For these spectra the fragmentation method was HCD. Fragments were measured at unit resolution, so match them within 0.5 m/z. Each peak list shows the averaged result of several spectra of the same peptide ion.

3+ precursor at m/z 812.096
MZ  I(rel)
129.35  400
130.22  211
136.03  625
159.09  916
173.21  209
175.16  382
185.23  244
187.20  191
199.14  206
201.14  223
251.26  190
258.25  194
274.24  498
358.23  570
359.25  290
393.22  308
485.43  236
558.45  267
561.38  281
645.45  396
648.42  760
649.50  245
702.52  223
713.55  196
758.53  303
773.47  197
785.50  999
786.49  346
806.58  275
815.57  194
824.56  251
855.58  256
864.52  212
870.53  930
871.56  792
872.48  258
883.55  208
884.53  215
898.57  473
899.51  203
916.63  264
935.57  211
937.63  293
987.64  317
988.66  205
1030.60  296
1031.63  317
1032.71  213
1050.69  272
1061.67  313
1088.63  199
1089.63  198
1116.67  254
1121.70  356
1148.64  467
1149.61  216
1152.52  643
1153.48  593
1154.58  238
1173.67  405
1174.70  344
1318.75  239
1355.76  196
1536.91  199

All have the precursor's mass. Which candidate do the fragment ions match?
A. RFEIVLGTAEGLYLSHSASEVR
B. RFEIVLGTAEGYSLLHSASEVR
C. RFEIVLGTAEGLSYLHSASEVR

C, sequence RFEIVLGTAEGLSYLHSASEVR.

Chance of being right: 99%
Matched peaks: {"175.16": "y1", "274.24": "y2", "561.38": "y5", "648.42": "y6", "785.50": "y7", "393.22": "y7++", "898.57": "y8", "1061.67": "y9", "1148.64": "y10", "1318.75": "y12", "645.45": "b5", "758.53": "b6", "815.57": "b7", "916.63": "b8", "987.64": "b9", "1116.67": "b10", "1173.67": "b11", "1536.91": "b14", "937.63": "b17++", "1355.76": "b13-H2O", "1121.70": "b21-H2O++", "1088.63": "a10", "136.03": "imm. Y", "649.50": "y6 iso1", "786.49": "y7 iso1", "899.51": "y8 iso1", "988.66": "b9 iso1", "1149.61": "y10 iso1", "1174.70": "b11 iso1"}